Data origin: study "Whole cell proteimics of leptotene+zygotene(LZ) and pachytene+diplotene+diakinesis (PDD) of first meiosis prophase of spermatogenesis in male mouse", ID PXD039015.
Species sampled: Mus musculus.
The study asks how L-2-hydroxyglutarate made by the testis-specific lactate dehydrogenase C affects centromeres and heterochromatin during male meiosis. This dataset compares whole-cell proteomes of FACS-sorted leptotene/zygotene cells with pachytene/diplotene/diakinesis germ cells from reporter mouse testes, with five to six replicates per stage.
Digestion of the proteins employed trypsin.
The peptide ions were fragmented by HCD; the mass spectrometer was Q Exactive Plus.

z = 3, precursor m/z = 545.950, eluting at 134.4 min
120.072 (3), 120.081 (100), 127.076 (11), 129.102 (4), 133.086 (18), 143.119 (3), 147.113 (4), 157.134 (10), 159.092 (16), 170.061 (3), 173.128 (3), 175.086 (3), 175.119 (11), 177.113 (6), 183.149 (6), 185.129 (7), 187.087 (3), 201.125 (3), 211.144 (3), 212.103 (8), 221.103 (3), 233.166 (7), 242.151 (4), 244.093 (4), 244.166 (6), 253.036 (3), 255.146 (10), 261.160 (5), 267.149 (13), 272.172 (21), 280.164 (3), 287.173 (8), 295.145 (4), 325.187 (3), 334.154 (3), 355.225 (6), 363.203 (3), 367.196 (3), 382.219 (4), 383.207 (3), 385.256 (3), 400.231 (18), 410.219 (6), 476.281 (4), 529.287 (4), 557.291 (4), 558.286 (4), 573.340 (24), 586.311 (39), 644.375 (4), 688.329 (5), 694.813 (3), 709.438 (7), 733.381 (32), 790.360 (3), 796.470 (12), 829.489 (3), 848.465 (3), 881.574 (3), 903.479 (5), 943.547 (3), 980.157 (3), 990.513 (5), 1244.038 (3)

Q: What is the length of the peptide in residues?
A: 14 residues.

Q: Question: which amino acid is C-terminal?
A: R (arginine).

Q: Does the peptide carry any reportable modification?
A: No reportable modification.

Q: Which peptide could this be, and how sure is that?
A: ALQDAFSGLFWQPR - very strong

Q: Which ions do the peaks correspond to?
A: 175.119 y1, 272.172 y2, 400.231 y3, 586.311 y4, 733.381 y5, 367.196 y5++, 903.479 y7, 990.513 y8, 185.129 b2, 255.146 y2-NH3, 382.219 y3-H2O, 383.207 y3-NH3, 157.134 a2, 233.166 internal LF-CO, 242.151 internal LQ, 244.093 internal QD, 261.160 internal LF, 334.154 internal FW, 120.081 F immonium, 159.092 W immonium

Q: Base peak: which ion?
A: The m/z 120.081 peak is F immonium, meaning the immonium ion of phenylalanine.

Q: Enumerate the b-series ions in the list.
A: b2.

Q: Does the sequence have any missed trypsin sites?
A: No.

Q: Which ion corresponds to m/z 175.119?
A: mz=175.119; ion=y1; description=the last residue (R), charge 1+